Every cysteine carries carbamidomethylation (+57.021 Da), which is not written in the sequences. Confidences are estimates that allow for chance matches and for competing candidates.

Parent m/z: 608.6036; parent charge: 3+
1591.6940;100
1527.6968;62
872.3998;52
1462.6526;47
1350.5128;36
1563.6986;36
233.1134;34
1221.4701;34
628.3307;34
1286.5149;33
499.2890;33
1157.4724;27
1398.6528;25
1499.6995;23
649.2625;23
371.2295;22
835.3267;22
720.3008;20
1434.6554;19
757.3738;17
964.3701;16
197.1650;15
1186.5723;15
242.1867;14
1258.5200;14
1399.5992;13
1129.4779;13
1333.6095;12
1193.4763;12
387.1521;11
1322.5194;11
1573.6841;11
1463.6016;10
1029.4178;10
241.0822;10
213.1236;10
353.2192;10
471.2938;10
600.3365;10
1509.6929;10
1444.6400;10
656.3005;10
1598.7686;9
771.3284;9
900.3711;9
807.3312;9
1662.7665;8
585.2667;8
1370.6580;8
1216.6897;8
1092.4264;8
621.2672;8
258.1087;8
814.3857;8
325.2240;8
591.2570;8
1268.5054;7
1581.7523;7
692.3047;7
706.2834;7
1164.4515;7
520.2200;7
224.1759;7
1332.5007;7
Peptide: KIEGAEEDASRM[+15.9949]EEVD
Certainty: very high
Chemical formula: C72H118N20O33S | Theoretical neutral mass: 1822.7891 Da | Mass error: -0.1 ppm | Share of listed intensity explained: 54% | Bonds covered: 10 of 15 | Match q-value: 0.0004 | From protein: Heat shock protein 90 (hsp-90, Q18688) | Organism: Caenorhabditis elegans | Neutral mass: 1822.789 Da | Order not shown by the fragments: K1-I2, G4-A5, A9-R11, V15-D16
Ion assignments: 224.1759 b2-H2O, 233.1134 y2, 242.1867 b2, 258.1087 int(EGA), 353.2192 b3-H2O, 371.2295 b3, 387.1521 int(EGAE), 471.2938 a5, 499.2890 b5, 520.2200 int(SRM[+15.9949]E), 600.3365 a6, 628.3307 b6, 757.3738 b7, 872.3998 b8, 1186.5723 b11, 1333.6095 b12, 1398.6528 b13-CH4SO, 1434.6554 a13, 1444.6400 b13-H2O, 1462.6526 b13, 1527.6968 b14-CH4SO, 1563.6986 a14, 1573.6841 b14-H2O, 1591.6940 b14

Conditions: Sample organism: Caenorhabditis elegans. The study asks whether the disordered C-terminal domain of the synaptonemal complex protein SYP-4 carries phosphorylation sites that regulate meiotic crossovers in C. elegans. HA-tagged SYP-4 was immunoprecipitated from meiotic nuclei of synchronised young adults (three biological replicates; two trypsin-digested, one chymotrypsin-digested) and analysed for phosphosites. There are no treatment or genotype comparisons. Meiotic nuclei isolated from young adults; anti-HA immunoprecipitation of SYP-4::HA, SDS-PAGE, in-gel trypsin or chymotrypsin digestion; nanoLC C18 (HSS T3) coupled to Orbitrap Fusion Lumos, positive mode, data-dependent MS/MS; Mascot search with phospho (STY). Proteins were subjected to digestion with chymotrypsin.